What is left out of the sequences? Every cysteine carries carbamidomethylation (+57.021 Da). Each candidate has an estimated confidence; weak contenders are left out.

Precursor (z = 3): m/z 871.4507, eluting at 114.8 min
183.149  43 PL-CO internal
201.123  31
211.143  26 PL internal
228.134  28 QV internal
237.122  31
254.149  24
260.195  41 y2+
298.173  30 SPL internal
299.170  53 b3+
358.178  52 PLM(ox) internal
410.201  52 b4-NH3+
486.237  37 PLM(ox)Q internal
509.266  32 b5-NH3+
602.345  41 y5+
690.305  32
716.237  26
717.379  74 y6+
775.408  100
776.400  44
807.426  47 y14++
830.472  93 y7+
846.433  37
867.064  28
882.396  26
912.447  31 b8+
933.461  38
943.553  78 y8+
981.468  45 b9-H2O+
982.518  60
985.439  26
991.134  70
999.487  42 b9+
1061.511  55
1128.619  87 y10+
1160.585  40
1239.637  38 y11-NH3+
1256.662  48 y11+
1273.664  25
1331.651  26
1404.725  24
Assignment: QGIQVEAWSPLM(ox)QGQLLDNEVLK
Chance of being right: 90%
Close rivals: -
Mods: oxidation on M12; Monoisotopic mass: 2611.3316 Da; Mass error: -0.5 ppm; Intensity explained: 58%; Backbone bonds with an ion: 10 of 22; Neutral mass: 2611.330 Da

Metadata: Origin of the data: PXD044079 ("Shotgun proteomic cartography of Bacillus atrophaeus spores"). Source organism: Bacillus atrophaeus ATCC 9372. Sample details: strain: ATCC 9372; material: spores; extract: SDS-PAGE single band, trypsin digest. The digesting enzyme was trypsin. Spectra were acquired on Q Exactive HF.